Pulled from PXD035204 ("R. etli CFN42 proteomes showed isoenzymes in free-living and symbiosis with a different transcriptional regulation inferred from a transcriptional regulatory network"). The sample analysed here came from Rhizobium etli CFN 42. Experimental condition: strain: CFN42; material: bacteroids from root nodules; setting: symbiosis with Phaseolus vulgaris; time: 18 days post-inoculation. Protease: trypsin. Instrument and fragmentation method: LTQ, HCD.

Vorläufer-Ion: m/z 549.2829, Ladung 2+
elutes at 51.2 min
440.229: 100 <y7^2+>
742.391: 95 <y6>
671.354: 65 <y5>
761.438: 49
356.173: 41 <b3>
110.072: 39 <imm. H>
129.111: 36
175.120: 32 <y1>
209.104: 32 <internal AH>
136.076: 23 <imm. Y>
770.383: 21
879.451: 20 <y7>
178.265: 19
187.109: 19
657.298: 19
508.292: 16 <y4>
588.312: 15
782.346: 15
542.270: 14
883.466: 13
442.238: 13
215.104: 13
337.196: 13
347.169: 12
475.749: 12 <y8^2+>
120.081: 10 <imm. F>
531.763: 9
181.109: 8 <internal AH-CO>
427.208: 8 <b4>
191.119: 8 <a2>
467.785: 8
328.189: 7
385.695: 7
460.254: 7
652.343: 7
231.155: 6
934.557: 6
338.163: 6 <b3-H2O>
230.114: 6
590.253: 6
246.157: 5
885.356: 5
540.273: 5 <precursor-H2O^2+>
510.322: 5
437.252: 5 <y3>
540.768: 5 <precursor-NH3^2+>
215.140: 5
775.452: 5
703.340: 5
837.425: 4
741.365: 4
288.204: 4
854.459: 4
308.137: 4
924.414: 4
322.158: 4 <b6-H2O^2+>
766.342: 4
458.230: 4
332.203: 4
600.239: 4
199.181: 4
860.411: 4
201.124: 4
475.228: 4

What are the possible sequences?
FAHAYAYVR [0.99]

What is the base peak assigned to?
mz=440.229; ion=y7^2+; description=the last 7 residues (HAYAYVR), charge 2+